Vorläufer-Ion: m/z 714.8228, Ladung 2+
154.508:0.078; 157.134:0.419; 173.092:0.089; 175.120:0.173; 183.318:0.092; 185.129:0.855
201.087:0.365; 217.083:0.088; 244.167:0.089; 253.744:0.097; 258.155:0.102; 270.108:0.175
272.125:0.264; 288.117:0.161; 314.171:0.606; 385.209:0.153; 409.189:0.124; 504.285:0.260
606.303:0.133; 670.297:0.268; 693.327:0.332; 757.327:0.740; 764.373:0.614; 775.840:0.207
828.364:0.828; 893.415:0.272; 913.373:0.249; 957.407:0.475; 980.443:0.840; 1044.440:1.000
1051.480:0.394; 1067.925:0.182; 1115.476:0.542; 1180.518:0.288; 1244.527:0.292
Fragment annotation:
157.13  a2
173.09  internal AE-CO
175.12  y1
185.13  b2
201.09  internal AE
217.08  internal SE
258.16  y2-CH4SO
270.11  internal EAS-H2O
272.13  internal AEA
288.12  internal EAS
314.17  b3
385.21  b4
409.19  y3
606.30  y5-CH4SO
670.30  y5
693.33  y6-CH4SO
757.33  y6
764.37  y7-CH4SO
828.36  y7
893.42  y8-CH4SO
957.41  y8
980.44  y9-CH4SO
1044.44  y9
1051.48  y10-CH4SO
1115.48  y10
1180.52  y11-CH4SO
1244.53  y11
Best hit: LAEASEASNFSM[Oxidation]R, 99%
Elemental formula: C58H93N17O23S
Calculated monoisotopic mass: 1427.6351 Da
Error: -2.8 ppm
Matched intensity: 89%
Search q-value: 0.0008
Organism: Arabidopsis thaliana
Measured neutral mass: 1427.631 Da

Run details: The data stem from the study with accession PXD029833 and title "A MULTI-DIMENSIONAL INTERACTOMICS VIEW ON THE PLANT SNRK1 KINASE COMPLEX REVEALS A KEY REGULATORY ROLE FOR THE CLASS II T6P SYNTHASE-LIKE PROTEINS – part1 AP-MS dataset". Species of origin: Arabidopsis thaliana. Peptides were produced with trypsin as the protease.